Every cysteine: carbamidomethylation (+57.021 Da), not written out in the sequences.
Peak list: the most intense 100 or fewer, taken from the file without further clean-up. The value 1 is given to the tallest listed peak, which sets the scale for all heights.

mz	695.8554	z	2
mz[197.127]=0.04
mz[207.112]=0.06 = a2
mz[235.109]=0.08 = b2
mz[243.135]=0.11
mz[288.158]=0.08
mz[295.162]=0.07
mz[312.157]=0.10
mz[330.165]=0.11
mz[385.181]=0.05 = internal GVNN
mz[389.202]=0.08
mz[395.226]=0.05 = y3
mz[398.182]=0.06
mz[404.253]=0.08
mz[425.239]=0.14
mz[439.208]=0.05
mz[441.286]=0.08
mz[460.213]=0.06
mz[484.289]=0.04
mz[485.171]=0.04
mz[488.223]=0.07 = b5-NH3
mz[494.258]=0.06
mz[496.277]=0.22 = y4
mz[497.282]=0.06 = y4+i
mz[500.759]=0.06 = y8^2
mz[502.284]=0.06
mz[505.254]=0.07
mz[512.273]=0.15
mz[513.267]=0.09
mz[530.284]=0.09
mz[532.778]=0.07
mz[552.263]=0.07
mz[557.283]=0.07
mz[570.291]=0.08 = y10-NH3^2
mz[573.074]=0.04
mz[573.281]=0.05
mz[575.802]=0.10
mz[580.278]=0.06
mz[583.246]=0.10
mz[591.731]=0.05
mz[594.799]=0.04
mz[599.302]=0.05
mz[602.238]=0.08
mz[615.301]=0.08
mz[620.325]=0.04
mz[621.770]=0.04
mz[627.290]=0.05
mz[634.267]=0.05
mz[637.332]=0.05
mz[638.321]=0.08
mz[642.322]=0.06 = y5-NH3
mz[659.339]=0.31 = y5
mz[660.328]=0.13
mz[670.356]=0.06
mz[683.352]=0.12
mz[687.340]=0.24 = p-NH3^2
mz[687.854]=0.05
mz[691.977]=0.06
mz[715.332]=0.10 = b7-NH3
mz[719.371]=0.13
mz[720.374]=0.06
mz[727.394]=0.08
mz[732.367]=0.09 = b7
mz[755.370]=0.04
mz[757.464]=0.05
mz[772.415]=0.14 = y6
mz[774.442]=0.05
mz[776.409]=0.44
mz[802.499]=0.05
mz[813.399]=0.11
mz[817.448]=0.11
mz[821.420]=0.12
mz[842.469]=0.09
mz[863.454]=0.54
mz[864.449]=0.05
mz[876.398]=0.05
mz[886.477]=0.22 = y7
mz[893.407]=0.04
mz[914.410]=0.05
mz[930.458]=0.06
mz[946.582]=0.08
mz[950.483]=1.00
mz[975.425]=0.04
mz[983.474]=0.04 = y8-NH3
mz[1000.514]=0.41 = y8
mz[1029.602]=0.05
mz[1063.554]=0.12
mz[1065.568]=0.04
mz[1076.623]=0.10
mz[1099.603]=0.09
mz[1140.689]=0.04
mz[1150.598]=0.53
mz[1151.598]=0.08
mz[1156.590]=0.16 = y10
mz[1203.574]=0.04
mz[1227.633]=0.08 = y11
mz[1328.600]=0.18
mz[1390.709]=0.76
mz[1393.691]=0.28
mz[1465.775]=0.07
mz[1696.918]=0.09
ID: YAGVNNLYTFTK [99%]
Mods: none
Error: +2.4 ppm
Termini: one end was not made by the enzyme
Residues whose order the peaks leave open: G3-V4, F10-K12

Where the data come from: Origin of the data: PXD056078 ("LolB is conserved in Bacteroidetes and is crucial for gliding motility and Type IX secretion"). The biological material was derived from Flavobacterium johnsoniae. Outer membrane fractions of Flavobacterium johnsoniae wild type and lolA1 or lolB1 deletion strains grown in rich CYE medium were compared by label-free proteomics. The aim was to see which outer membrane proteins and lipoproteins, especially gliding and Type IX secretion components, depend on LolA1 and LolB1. Peptides were generated by digestion with trypsin. The spectra were recorded on timsTOF Pro.